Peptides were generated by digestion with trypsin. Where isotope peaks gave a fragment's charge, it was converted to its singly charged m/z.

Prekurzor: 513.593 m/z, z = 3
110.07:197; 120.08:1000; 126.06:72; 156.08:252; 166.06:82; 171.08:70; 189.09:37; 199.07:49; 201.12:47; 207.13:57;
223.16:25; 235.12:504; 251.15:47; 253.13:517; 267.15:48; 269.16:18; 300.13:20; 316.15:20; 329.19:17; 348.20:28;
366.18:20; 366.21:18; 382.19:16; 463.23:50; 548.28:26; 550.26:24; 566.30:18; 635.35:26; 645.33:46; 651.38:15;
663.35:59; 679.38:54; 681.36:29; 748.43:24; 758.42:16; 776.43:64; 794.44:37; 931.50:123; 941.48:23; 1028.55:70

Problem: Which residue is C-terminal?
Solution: H, histidine.

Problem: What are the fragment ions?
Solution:
y1 +H 156.08
y2 +P 253.13
y3 +L 366.21
y6 +DSL 681.36
y7 +L 794.44
y8 +H 931.50
y9 +P 1028.55
y2-H2O 235.12
y3-H2O 348.20
y6-H2O 663.35
y7-H2O 776.43
b2-H2O 199.07
a2 189.09
int. SL 201.12
int. HL-CO 223.16
int. HL 251.15
int. LDS 316.15
int. HLD 366.18
int. FPH 382.19
int. PHLD 463.23
int. PHLDS 550.26
immonium H 110.07
immonium F 120.08

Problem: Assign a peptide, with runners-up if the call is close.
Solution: ESFFPHLDSLLPH [99%]